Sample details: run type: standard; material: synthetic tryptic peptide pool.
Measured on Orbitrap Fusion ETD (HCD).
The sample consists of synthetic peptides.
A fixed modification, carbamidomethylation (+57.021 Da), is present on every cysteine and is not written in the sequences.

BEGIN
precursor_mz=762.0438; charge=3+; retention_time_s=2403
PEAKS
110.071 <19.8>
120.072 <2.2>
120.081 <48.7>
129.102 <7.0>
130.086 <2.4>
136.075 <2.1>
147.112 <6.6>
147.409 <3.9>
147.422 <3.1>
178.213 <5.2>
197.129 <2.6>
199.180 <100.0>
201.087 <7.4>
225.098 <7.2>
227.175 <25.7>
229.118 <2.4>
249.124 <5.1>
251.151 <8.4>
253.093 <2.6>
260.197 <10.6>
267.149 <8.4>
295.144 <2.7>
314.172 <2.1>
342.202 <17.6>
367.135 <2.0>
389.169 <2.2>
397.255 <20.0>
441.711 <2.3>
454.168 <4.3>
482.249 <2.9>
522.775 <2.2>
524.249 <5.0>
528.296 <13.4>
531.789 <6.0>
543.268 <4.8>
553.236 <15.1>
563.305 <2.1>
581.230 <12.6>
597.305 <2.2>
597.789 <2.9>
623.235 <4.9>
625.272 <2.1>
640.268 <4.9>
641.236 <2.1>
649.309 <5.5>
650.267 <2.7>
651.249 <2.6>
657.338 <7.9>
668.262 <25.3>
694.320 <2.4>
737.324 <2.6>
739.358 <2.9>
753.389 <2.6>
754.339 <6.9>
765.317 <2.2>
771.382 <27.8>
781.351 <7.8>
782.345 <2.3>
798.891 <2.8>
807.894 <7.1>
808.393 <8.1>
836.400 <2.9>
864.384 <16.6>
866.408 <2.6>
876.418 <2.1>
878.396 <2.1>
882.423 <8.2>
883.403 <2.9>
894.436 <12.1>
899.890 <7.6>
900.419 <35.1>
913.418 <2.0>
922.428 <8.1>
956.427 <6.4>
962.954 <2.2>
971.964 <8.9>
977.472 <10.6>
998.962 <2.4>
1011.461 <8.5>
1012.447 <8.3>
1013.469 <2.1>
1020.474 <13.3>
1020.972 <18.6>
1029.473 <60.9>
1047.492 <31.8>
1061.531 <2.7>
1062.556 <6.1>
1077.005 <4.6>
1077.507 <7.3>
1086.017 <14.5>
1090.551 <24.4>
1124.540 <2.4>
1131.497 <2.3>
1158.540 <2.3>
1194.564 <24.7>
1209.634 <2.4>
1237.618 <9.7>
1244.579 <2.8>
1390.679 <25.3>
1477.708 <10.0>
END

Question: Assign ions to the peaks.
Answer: 110.071 -> Imm-H; 120.081 -> Imm-F; 129.102 -> y1-H2O; 130.086 -> y1-NH3; 147.112 -> y1; 197.129 -> internal PV; 199.180 -> a2; 225.098 -> internal HS; 227.175 -> b2; 229.118 -> internal ID; 251.151 -> internal HL; 253.093 -> internal DH; 260.197 -> y2; 267.149 -> internal FF-CO; 295.144 -> internal FF; 342.202 -> b3; 367.135 -> internal NDH; 397.255 -> y3; 441.711 -> y7-H2O^2; 454.168 -> internal NDHS; 524.249 -> y8^2; 528.296 -> y4; 597.789 -> y9^2; 657.338 -> y5; 739.358 -> y12^2; 771.382 -> y6; 798.891 -> y13-H2O^2; 807.894 -> y13^2; 808.393 -> y13^2+i; 876.418 -> b8-H2O; 883.403 -> y7-NH3; 894.436 -> b8; 900.419 -> y7; 913.418 -> y15-H2O^2; 922.428 -> y15^2; 962.954 -> y16-H2O^2; 971.964 -> y16^2; 1020.474 -> y17-H2O^2; 1020.972 -> y17-H2O^2+i; 1029.473 -> y17^2; 1047.492 -> y8; 1062.556 -> a10; 1077.005 -> y18-H2O^2; 1077.507 -> y18-NH3^2; 1086.017 -> y18^2; 1090.551 -> b10; 1194.564 -> y9; 1209.634 -> a11; 1237.618 -> b11; 1390.679 -> y11; 1477.708 -> y12

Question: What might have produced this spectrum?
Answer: IIDVNDHSPVFFENEMHLK
Assignment confidence: 99%
Runners-up: none

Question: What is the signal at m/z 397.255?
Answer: m/z 397.255 corresponds to y3, i.e. the last 3 residues (HLK), charge 1+.

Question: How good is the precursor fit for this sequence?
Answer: Calculated m/z: 762.0404; error: +4.4 ppm.

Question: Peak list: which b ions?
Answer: b2, b3, b8, b10 and b11.